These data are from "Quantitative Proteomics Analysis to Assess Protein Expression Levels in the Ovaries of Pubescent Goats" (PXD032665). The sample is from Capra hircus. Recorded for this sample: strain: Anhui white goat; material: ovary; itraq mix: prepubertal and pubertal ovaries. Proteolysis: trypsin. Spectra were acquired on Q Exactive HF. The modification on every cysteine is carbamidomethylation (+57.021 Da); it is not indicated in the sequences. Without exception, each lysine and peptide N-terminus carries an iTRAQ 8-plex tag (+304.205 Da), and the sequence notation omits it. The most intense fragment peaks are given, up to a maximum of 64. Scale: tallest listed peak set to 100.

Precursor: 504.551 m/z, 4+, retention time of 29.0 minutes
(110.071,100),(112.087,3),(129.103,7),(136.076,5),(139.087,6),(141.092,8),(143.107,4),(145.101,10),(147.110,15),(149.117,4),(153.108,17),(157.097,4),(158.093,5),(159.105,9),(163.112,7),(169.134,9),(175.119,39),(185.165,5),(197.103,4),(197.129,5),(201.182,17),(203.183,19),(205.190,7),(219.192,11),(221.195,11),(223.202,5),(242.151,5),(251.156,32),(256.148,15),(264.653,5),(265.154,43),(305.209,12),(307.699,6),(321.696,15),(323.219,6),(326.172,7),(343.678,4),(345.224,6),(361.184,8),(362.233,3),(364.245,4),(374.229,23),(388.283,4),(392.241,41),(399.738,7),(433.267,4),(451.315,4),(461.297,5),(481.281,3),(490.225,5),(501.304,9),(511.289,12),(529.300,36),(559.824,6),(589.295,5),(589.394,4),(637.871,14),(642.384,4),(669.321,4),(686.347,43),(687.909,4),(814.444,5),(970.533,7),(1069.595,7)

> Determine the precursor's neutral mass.
Evaluating 4 × (m/z − 1.00728) gives 2014.175 Da.

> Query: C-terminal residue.
R = arginine.

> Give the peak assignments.
imm H = 110.071, imm R-NH3 = 112.087, int. VG-CO = 129.103, int. VG = 157.097, y1-NH3 = 158.093, int. PV-CO = 169.134, y1 = 175.119, int. PV = 197.129, b2-H2O++ = 256.148, b2++ = 265.154, b3++ = 321.696, int. PVE = 326.172, y6++ = 343.678, y3 = 361.184, b4-H2O++ = 362.233, a1 = 364.245, b1 = 392.241, b5++ = 399.738, y4 = 490.225, a2 = 501.304, b2-H2O = 511.289, b2 = 529.300, y7++ = 559.824, y5 = 589.295, int. GVK = 589.394, y9++ = 637.871, b3 = 642.384, y6-NH3 = 669.321, y6 = 686.347

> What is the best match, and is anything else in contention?
SHLVGVKPVEADR, probability 0.99

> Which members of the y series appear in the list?
y1, y3, y4, y5, y6, y7 and y9.

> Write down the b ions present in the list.
b1, b2, b3 and b5.